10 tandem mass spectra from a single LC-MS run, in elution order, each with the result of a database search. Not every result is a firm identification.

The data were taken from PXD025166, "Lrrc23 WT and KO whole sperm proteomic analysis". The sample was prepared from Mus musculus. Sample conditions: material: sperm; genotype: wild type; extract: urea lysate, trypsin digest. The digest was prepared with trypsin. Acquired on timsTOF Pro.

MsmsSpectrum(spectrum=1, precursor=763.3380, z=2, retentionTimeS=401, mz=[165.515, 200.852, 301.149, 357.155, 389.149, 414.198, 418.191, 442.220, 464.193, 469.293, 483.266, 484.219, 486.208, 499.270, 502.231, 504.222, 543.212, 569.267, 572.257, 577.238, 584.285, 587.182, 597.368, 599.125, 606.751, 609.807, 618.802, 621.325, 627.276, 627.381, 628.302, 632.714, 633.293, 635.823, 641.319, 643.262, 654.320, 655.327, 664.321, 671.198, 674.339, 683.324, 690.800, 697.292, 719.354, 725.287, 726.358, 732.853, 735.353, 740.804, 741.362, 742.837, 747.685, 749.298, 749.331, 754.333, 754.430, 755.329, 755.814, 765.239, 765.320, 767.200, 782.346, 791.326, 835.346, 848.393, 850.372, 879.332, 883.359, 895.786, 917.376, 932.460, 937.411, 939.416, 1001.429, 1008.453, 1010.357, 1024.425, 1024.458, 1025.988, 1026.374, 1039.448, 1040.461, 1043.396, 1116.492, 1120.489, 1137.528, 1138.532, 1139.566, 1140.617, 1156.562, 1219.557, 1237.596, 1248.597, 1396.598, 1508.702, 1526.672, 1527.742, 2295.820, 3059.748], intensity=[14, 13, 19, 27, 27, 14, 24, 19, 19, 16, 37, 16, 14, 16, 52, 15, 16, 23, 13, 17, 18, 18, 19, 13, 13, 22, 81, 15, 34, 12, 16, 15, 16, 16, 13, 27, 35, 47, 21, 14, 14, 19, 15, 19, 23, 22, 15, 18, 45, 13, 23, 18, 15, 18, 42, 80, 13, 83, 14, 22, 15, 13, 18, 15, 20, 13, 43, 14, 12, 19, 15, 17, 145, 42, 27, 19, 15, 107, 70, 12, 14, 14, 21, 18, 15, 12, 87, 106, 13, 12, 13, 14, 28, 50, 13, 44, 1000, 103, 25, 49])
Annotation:
y5 483.27
y7 735.35
y8 850.37
y9 937.41
y11 1137.53
y11^2+ 569.27
y12^2+ 618.80
y13^2+ 683.32
b3 389.15
b4 502.23
b7 791.33
b4-18 484.22
precursor-18^2+ 754.33
y11 M+1 1138.53
Candidate sequences:
* C[+57.0215]EVLSSDHDGGPPR (99%)
Modifications: carbamidomethylation on C1 | Backbone bonds with an ion: 8 of 13 | Protein match: Ropporin-1 (Ropn1, Q9ESG2)

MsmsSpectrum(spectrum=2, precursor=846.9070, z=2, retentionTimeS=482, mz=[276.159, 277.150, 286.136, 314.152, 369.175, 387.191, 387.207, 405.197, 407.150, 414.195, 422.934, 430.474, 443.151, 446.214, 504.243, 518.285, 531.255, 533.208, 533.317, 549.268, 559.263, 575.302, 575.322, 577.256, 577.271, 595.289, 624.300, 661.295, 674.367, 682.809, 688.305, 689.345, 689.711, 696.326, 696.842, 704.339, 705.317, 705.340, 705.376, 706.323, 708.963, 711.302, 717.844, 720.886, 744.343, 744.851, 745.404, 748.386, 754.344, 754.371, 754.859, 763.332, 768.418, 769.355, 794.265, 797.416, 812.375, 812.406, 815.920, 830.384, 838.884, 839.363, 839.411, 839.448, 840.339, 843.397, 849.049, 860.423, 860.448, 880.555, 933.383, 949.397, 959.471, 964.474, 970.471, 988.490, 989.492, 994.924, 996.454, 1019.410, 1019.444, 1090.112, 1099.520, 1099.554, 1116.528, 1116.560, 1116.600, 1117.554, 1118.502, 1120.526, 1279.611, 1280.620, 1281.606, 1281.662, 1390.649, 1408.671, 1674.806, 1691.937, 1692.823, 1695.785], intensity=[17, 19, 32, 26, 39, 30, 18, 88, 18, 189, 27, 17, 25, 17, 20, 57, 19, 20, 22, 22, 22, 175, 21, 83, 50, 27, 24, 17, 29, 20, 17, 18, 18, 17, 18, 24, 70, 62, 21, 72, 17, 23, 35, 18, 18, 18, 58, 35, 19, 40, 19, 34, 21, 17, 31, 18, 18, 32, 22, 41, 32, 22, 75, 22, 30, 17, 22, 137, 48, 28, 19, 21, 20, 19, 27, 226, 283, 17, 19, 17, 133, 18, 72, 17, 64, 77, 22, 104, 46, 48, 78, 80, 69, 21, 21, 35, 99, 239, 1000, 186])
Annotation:
y2 276.16
y3 405.20
y4 518.29
y5 575.30
y6 674.37
y7 745.40
y8 860.45
y10 988.49
y11 1116.56
y12 1279.61
y13^2+ 704.34
b2 286.14
b3 414.20
b4 577.26
b5 705.32
b9 1019.44
b10 1118.50
y3-18 387.19
y8-17 843.40
y10-18 970.47
y11-17 1099.52
y13-17 1390.65
b5-17 688.31
b6-18 744.34
a4 549.27
y11 M+1 1117.55
y12 M+1 1280.62
Candidate sequences:
* [+57.0215]-IDQYQGADAVGLEEK (70%)

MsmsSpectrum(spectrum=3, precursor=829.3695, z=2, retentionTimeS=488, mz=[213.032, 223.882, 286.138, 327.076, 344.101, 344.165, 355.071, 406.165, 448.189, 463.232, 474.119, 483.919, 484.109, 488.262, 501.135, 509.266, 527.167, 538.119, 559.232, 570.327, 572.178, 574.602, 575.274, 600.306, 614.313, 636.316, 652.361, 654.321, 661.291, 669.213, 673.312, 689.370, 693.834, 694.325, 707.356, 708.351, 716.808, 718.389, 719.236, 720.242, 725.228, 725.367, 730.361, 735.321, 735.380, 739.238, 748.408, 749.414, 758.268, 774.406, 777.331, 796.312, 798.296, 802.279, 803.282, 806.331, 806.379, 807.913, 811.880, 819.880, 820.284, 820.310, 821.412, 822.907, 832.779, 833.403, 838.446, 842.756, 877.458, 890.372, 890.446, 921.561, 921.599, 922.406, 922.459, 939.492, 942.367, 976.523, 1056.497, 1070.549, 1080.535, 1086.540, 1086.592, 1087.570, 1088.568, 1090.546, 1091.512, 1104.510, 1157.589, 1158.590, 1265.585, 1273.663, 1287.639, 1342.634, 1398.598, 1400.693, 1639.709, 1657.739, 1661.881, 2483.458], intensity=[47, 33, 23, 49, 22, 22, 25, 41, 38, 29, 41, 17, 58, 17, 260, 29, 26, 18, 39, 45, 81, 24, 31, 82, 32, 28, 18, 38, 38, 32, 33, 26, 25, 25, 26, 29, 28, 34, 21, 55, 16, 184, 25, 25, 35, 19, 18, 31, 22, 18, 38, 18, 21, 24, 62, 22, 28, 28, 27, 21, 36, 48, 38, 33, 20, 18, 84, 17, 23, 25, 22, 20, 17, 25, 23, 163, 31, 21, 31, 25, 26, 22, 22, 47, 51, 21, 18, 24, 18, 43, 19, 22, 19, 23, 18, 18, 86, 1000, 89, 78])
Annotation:
y5 654.32
y6 725.37
y7 838.45
y8 939.49
y9 1086.54
y10 1157.59
y12 1400.69
b4 501.14
b5 572.18
b6 719.24
b7 820.28
y6-17 708.35
y7-17 821.41
y8-17 922.46
b3-17 355.07
b4-17 484.11
b7-18 802.28
b7-17 803.28
a3 344.10
Candidate sequences:
* C[+57.0215]N[-17.0265]NEAFTLAQQHNK (60%)
* C[+57.0215]NN[-17.0265]EAFTLAQQHNK (15%)
The doubt is over which residue is modified.

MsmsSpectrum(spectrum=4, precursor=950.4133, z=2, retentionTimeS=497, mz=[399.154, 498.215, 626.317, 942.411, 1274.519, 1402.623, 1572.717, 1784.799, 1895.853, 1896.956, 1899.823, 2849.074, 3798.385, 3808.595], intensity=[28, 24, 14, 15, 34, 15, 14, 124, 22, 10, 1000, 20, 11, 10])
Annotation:
y11 1274.52
y12 1402.62
y14 1572.72
y16 1784.80
b4 399.15
b5 498.22
b6 626.32
precursor 1899.82
Candidate sequences:
* DPDAVKPDDWDEDAPSK (90%)
Modifications: none | Backbone bonds with an ion: 5 of 16 | Protein match: Calnexin (Canx, P35564)

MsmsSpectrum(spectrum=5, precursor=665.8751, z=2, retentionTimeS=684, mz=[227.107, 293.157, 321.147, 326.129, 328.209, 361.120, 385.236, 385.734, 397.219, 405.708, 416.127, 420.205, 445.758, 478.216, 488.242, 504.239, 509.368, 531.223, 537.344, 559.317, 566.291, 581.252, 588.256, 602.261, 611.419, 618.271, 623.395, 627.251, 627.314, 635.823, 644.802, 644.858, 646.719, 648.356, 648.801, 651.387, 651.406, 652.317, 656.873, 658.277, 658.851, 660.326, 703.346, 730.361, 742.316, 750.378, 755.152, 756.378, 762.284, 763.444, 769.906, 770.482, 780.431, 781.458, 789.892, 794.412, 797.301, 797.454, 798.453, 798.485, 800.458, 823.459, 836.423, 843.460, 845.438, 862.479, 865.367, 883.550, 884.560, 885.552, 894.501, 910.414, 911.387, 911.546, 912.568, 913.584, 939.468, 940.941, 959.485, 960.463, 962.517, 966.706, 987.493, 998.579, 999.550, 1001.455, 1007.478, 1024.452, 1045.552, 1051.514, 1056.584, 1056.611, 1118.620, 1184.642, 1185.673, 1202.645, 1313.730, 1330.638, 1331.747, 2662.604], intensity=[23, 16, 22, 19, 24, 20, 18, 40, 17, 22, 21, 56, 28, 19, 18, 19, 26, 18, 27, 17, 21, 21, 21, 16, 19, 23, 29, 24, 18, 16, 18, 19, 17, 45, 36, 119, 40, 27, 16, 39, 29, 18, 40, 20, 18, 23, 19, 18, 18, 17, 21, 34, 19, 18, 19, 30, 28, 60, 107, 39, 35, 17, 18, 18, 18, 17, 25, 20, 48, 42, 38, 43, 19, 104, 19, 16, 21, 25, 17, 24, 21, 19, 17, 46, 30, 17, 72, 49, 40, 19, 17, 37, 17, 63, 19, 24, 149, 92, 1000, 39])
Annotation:
y4 420.21
y7 794.41
y10^2+ 559.32
b4 537.34
b5 651.39
b6 798.45
b7 911.55
b8 998.58
b10 1184.64
a5 623.40
a7 883.55
precursor-18^2+ 656.87
Candidate sequences:
* [+57.0215]-RLPLNFLSGEK (30%)

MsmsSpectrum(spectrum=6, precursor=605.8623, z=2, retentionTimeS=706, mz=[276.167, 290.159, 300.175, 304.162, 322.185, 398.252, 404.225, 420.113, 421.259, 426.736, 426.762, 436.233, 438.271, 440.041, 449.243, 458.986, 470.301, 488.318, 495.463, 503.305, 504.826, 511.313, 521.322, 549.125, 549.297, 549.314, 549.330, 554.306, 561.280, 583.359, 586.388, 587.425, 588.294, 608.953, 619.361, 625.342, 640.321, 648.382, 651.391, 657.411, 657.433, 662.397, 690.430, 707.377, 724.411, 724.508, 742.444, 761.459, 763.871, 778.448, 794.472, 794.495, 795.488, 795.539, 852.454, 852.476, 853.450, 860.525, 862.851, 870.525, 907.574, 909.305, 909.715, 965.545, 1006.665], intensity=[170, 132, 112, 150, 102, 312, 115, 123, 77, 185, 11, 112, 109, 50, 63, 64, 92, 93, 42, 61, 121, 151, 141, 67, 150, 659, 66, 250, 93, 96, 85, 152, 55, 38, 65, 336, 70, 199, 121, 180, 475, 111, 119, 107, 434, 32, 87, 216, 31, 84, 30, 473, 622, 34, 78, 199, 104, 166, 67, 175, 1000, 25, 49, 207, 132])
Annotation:
y5 586.39
y6 657.43
y7 794.50
y8 907.57
b2 304.16
b4 554.31
b5 625.34
b6 724.41
b7 852.48
b7^2+ 426.74
b8 965.55
y4-17 470.30
a2 276.17
internal LHA 322.19
Candidate sequences:
* [+57.0215]-FVLHAVQLVK (25%)

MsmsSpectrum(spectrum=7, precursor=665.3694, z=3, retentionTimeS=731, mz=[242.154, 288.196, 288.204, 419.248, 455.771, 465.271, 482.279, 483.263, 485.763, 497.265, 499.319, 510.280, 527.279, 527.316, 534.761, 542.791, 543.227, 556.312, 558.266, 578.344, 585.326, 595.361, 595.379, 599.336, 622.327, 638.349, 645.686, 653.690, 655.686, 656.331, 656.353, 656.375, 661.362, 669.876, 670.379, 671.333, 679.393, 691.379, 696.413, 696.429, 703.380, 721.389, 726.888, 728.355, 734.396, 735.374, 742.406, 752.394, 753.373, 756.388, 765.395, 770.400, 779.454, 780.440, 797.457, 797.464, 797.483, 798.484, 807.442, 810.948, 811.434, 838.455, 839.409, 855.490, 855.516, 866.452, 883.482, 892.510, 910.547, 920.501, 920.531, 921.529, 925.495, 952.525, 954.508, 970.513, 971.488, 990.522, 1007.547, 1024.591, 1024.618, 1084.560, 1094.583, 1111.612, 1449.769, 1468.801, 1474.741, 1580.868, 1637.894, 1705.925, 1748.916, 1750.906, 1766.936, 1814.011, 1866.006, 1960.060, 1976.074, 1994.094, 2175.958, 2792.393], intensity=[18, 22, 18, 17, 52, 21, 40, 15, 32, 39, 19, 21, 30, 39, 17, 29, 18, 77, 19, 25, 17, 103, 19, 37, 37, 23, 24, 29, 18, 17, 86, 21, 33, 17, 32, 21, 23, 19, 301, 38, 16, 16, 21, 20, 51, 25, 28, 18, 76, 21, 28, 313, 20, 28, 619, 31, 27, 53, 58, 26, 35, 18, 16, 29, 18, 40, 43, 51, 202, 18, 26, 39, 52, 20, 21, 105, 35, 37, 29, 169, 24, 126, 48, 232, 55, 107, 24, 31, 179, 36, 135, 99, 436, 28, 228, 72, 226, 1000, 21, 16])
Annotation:
y2 288.20
y3 482.28
y4 595.36
y5 696.41
y6 797.46
y7 910.55
y7^2+ 455.77
y8 1024.59
y9 1111.61
y9^2+ 556.31
y11^2+ 669.88
y12^2+ 734.40
y13 1580.87
y14 1637.89
y15 1766.94
y16 1866.01
b5 527.32
b6 656.35
b7 770.40
b8 883.48
b9 970.51
b9^2+ 485.76
b10 1084.56
b10^2+ 542.79
b11^2+ 599.34
y4-17 578.34
y5-17 679.39
y6-18 779.45
y6-17 780.44
y8-17 1007.55
y9-17 1094.58
y11-17^2+ 661.36
y12-18 1449.77
y14-17^2+ 810.95
y15-18 1748.92
b6-18 638.35
b7-18 752.39
b7-17 753.37
b8-17 866.45
b9-18 952.53
b13-18^2+ 691.38
a5 499.32
a7 742.41
a8 855.49
precursor 1994.09
Candidate sequences:
* KVEGLENLSNLTTLH[+57.0215]LR (90%)
Modifications: carbamidomethylation on H15 | Backbone bonds with an ion: 15 of 16 | Protein match: Leucine-rich repeat-containing protein 23 (Lrrc23, O35125)

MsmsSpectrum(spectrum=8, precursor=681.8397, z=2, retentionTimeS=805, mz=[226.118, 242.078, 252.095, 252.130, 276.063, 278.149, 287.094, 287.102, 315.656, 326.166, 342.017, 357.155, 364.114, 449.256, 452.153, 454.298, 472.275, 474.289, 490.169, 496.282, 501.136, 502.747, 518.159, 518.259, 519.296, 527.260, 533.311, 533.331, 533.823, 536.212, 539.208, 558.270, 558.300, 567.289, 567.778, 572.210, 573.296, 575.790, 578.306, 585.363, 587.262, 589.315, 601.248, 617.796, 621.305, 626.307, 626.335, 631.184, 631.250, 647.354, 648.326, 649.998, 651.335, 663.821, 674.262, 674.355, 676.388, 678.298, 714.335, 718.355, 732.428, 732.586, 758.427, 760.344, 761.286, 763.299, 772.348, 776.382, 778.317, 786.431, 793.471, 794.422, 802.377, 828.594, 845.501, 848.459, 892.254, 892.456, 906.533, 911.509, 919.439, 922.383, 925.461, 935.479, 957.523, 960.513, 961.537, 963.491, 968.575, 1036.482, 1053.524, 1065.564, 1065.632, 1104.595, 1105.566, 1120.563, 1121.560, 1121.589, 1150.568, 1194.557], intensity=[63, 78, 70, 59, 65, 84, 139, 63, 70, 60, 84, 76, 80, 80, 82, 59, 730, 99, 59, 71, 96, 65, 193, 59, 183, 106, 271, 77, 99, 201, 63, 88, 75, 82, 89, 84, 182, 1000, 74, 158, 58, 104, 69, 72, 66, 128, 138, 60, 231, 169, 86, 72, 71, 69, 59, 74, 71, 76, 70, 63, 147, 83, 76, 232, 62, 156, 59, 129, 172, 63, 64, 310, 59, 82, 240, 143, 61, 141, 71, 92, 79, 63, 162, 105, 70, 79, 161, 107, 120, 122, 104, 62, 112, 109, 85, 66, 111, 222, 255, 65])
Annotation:
y4 472.28
y5 585.36
y6 732.43
y7 845.50
y9 1120.56
b4 518.16
b5 631.25
b6 778.32
b4-17 501.14
b6-17 761.29
a4 490.17
Candidate sequences:
* [+57.0215]-NAC[+57.0215]DLFIPLDK (70%)

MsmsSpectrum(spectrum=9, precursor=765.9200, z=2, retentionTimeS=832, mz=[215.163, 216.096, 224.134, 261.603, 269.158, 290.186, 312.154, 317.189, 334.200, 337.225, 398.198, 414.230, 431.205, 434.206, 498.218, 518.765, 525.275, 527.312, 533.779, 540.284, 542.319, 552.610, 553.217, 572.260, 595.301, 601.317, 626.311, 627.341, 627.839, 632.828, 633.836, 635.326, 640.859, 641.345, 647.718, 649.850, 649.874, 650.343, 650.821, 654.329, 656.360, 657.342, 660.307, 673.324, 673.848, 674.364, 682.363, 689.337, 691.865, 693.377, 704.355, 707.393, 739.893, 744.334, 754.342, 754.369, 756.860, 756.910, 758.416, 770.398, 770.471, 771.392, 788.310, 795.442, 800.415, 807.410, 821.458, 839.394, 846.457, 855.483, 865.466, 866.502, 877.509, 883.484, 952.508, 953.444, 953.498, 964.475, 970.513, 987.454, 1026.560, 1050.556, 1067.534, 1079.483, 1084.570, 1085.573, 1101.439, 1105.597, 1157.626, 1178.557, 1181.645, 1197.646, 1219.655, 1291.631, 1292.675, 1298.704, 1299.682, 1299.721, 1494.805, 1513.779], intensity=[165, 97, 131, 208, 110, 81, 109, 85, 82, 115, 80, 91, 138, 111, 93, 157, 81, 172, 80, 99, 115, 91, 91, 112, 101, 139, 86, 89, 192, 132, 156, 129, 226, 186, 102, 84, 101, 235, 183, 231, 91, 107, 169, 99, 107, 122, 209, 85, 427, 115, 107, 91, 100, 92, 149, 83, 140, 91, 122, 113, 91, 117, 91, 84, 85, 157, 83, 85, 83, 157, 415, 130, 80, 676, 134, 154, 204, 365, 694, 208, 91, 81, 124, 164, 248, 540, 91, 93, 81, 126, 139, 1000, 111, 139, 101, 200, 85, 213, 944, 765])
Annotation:
y3 334.20
b4 414.23
b5 527.31
b6 656.36
b7 770.40
b8 883.48
b9 970.51
b10 1084.57
b11 1197.65
b12 1298.70
b12^2+ 649.85
y11-17 1157.63
b8-18 865.47
b9-18 952.51
b9-17 953.50
b10-17 1067.53
b10-18^2+ 533.78
b12-17^2+ 641.35
b13-17^2+ 691.87
precursor-18^2+ 756.91
Candidate sequences:
* KVEGLENLSNLTTL (99%)
Modifications: none | Backbone bonds with an ion: 9 of 13 | Protein match: Leucine-rich repeat-containing protein 23 (Lrrc23, O35125)

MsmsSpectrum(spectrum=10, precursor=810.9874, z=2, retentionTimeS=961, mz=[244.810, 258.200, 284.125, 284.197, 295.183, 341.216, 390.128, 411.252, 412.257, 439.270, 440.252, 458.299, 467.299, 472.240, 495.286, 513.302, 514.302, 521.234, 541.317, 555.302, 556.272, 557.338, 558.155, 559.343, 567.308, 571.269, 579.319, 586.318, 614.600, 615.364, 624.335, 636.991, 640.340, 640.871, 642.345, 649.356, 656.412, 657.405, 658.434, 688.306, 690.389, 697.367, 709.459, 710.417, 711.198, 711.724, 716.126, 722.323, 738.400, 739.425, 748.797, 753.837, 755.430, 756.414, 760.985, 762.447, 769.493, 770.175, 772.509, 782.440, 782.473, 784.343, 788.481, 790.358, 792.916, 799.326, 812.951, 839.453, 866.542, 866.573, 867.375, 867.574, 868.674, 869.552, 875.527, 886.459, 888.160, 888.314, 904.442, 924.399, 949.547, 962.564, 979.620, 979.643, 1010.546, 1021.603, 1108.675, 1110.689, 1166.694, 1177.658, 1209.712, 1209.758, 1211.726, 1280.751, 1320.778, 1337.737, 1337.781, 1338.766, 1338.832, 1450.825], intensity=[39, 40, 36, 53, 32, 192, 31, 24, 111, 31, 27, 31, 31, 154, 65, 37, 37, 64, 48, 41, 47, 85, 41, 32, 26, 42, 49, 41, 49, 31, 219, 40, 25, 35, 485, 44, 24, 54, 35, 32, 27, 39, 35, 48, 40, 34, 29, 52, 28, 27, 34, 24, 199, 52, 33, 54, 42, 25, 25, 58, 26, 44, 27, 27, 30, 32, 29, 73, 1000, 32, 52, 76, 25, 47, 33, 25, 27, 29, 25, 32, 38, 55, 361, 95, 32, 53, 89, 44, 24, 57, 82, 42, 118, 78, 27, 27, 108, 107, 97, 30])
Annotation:
y5 557.34
y6 656.41
y7 769.49
y8 866.54
y9 979.62
y10 1108.68
y11 1209.71
y12 1280.75
y12^2+ 640.87
y13 1337.78
b2 284.20
b3 341.22
b4 412.26
b5 513.30
b6 642.35
b7 755.43
y4-17 439.27
y13-17 1320.78
b5-18 495.29
b6-18 624.34
Candidate sequences:
* [+57.0215]-LLGATELPIVTPALR (75%)